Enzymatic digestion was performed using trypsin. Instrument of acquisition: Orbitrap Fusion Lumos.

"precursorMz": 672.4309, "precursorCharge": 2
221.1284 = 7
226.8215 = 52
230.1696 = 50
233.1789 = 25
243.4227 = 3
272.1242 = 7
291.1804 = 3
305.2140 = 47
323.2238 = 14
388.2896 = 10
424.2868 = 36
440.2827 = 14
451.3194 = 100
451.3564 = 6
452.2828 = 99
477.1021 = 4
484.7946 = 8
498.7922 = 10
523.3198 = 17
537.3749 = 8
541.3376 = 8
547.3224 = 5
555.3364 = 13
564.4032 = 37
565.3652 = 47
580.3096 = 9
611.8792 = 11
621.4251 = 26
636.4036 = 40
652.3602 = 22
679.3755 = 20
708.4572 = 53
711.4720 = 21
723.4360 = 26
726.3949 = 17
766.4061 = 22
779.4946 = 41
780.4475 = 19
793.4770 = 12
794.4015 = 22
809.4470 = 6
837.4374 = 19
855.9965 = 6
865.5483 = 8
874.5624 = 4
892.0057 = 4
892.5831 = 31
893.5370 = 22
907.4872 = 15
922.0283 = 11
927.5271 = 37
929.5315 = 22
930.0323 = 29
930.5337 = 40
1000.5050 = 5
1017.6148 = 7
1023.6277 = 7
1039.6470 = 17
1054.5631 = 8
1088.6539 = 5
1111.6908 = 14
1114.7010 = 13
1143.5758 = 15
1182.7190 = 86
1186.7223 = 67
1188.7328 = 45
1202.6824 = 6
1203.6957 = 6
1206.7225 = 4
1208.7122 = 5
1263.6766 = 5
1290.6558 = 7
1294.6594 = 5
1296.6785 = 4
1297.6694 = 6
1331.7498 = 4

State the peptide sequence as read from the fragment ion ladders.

The precursor's neutral mass is 1342.847 Da, given m/z 672.4309 and charge 2+.

y series, C-terminal end first, starting from the mass of water plus a proton (19.018):
y1 451.3194: +432.3016 = K(+304.21)
y2 564.4032: +113.0838 = L/I
y3 621.4251: +57.0219 = G
y4 708.4572: +87.0321 = S
y5 779.4946: +71.0374 = A
y6 892.5831: +113.0885 = L/I
Going from the last y ion to the whole peptide (MH+): 451.27 = F with the terminal +304.21

Beginning at a proton (1.007), read the b ions from the N-terminus:
b1 452.2828: +451.2755 = F with the terminal +304.21
b2 565.3652: +113.0824 = L/I
b3 636.4036: +71.0384 = A
b4 723.4360: +87.0324 = S
b6 893.5370: +170.1010 = a gap that may be A + V, or G + L/I (this step gives no order)
MH+ minus water minus the last b ion: 432.31 = K(+304.21)

Spectrum assigned to [+304.2071]-FLASGLK[+304.2071] (calc. 1342.847 Da). These steps cannot tell L from I.

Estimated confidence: 99%
Interpreted peaks: 451.3194 -> y1; 452.2828 -> b1; 708.4572 -> y4; 565.3652 -> b2; 305.2140 -> tag ion; 779.4946 -> y5; 636.4036 -> b3; 564.4032 -> y2; 424.2868 -> a1; 892.5831 -> y6; 621.4251 -> y3; 723.4360 -> b4; 893.5370 -> b6; 537.3749 -> a2; 865.5483 -> a6; 874.5624 -> y6-H2O